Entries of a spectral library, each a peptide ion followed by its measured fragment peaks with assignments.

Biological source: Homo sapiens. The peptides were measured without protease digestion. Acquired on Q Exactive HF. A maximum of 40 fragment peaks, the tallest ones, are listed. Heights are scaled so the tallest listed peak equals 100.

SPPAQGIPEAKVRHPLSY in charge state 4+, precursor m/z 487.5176
1. 136.076/14 [Y immonium]
2. 157.097/30 [a2]
3. 182.081/14 [y1]
4. 183.148/11
5. 185.091/26 [b2]
6. 186.125/11
7. 199.108/15
8. 227.100/20
9. 233.095/20
10. 241.125/10
11. 261.090/22
12. 269.112/18 [y2]
13. 330.186/12
14. 342.144/13
15. 370.236/12
16. 372.710/18
17. 394.207/11 [internal PPAQ]
18. 439.267/10
19. 445.275/24
20. 479.252/15 [y4]
21. 500.804/29
22. 509.266/13
23. 514.802/36
24. 516.313/40
25. 520.250/24 [b6-H2O]
26. 521.240/14
27. 535.806/16 [y9++]
28. 536.315/10
29. 538.261/76 [b6]
30. 549.312/10
31. 554.298/11
32. 558.319/18
33. 615.382/28
34. 648.856/100 [y11++]
35. 714.446/12
36. 714.873/13
37. 772.409/10 [y6]
38. 818.461/24
39. 871.482/16 [y7]
40. 1070.607/17 [y9]
Assignment confidence: 99%

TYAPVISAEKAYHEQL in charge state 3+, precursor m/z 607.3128
1. 133.085/4
2. 136.076/12 [Y immonium]
3. 141.102/5 [internal AP-CO]
4. 169.097/10 [internal AP]
5. 169.133/19 [internal PV-CO]
6. 192.102/5
7. 193.098/4
8. 197.128/25 [internal PV]
9. 237.123/100 [a2]
10. 240.096/4
11. 242.149/6 [y2-H2O]
12. 243.133/4 [y2-NH3]
13. 265.118/33 [b2]
14. 268.166/12 [internal APV]
15. 310.214/6 [internal PVI]
16. 312.693/5
17. 325.700/8
18. 336.155/6 [b3]
19. 338.707/5
20. 373.240/6
21. 381.239/7
22. 385.738/4
23. 394.241/12
24. 415.762/15
25. 526.261/7 [y4]
26. 555.847/4
27. 564.854/4
28. 569.359/4
29. 598.363/9
30. 598.876/11
31. 644.831/8 [y11++]
32. 742.893/11 [y13++]
33. 760.365/5 [y6]
34. 778.412/7 [y14++]
35. 888.454/4 [y7]
36. 916.417/4
37. 1088.533/5 [y9]
38. 1175.578/15 [y10]
39. 1176.548/8
40. 1288.650/8 [y11]
Assignment confidence: 99%